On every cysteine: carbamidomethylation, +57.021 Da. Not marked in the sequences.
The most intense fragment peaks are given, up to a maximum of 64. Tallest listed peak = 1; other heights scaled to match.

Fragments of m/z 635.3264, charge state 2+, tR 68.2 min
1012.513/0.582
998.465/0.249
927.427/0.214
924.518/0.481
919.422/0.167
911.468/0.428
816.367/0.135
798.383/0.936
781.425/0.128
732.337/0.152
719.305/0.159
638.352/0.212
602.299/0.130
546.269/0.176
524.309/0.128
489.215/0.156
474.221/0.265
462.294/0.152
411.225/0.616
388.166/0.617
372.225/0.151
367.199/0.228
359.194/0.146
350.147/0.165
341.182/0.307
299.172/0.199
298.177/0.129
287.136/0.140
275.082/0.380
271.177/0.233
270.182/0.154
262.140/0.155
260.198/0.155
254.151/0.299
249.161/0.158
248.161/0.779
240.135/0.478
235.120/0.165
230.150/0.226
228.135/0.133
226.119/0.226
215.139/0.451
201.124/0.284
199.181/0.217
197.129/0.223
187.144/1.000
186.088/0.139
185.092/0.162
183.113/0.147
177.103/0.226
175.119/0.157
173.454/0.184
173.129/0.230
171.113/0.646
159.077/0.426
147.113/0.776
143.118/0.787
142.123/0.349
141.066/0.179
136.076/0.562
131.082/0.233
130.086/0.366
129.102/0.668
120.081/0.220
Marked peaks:
* 147.113 = y1
* 248.161 = y2
* 411.225 = y3
* 524.309 = y4
* 638.352 = y5
* 798.383 = y6
* 911.468 = y7
* 1012.513 = y8
* 159.077 = b2
* 359.194 = b4
* 129.102 = y1-H2O
* 130.086 = y1-NH3
* 141.066 = b2-H2O
* 240.135 = b3-H2O
* 341.182 = b4-H2O
* 131.082 = a2
* 230.150 = a3
* 388.166 = internal-ICN
* 489.215 = internal-TICN
* 136.076 = Y immonium
Match: GTVTICNIYTK
Assignment confidence: 90%
Mods: only the fixed ones
Chemical formula: C55H92N14O18S
Error: -4.1 ppm
Matched intensity: 45%
Bonds covered: 9 of 10
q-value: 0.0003
Taxon: Fusobacterium nucleatum
Precursor neutral mass: 1268.638 Da

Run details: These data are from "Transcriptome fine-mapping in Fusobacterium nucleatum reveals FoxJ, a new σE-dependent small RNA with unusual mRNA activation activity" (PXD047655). Sample: Fusobacterium nucleatum subsp. nucleatum ATCC 23726. Recorded for this sample: strain: ATCC 23726; material: cells; genome: NZ_CP028109.1. Protease for the digest: trypsin. Spectra were recorded on Orbitrap Fusion using HCD fragmentation.